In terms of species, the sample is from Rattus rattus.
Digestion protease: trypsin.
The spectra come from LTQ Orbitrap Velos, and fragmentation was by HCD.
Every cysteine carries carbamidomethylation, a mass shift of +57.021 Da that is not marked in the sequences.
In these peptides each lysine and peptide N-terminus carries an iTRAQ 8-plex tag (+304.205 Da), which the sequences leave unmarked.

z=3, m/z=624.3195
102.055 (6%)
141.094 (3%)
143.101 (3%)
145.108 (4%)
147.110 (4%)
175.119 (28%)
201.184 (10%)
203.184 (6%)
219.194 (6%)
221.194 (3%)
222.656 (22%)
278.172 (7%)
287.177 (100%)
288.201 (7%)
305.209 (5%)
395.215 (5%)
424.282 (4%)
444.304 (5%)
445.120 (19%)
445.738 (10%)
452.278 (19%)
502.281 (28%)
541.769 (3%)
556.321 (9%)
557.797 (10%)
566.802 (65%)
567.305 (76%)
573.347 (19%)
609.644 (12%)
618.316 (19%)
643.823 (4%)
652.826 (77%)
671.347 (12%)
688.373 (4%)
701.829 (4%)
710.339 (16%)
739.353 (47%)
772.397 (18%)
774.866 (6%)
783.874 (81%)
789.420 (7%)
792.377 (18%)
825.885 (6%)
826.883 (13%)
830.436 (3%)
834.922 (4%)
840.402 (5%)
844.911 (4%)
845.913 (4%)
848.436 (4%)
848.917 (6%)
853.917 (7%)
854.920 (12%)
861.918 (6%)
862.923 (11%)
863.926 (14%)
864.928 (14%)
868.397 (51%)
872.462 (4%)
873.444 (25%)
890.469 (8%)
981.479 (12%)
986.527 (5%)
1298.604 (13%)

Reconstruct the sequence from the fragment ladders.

The precursor, m/z 624.3195 with charge state 3+, has neutral mass 1869.937 Da.

y ions, from the C-terminus, starting at water plus a proton (19.018):
y1 175.119: +156.101 = R
y2 288.201: +113.082 = L/I
y3 444.304: +156.103 = R
y4 573.347: +129.043 = E
y5 688.373: +115.026 = D
y6 789.420: +101.047 = T
y7 890.469: +101.049 = T
Final y -> MH+: 980.47 = an unread stretch

We read the b series from the N-terminus, starting from a proton (1.007):
b1 452.278: +451.271 = F with the terminal +304.21
b2 567.305: +115.027 = D
b4 739.353: +172.048 = a gap that fits D + G (order open)
b5 868.397: +129.044 = E
b6 981.479: +113.082 = L/I
b(n) 1298.604: +317.125 = a gap that fits M + W (order open)

So far the sequence reads FD(172.048 Da)ELTTDERLR, with masses in place of the unread parts. Mass does not tell L from I, so L stands for either.

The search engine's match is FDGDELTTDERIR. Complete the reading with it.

GD weighs 172.048, for the gap of 172.048.
Whole peptide: calculated 1869.938 Da, measured 1869.937.

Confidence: 0.99
Peak labels: 102.06 = imm(E), 175.12 = y1, 222.66 = y3^2, 278.17 = y4-18^2, 287.18 = y4^2, 288.20 = y2, 305.21 = intact tag, 395.22 = y6^2, 424.28 = a1, 444.30 = y3, 445.74 = y7^2, 452.28 = b1, 502.28 = y8^2, 556.32 = y4-17, 557.80 = y9-18^2, 566.80 = y9^2, 567.31 = b2, 573.35 = y4, 618.32 = precursor-18^3, 643.82 = y11-18^2, 652.83 = y11^2, 671.35 = y5-17, 688.37 = y5, 701.83 = y12-17^2, 710.34 = y12^2, 739.35 = b4, 772.40 = y6-17, 789.42 = y6, 792.38 = b11^2, 840.40 = b12-17^2, 848.92 = b12^2, 868.40 = b5, 872.46 = y7-18, 873.44 = y7-17, 890.47 = y7, 981.48 = b6, 986.53 = y8-17, 1298.60 = b9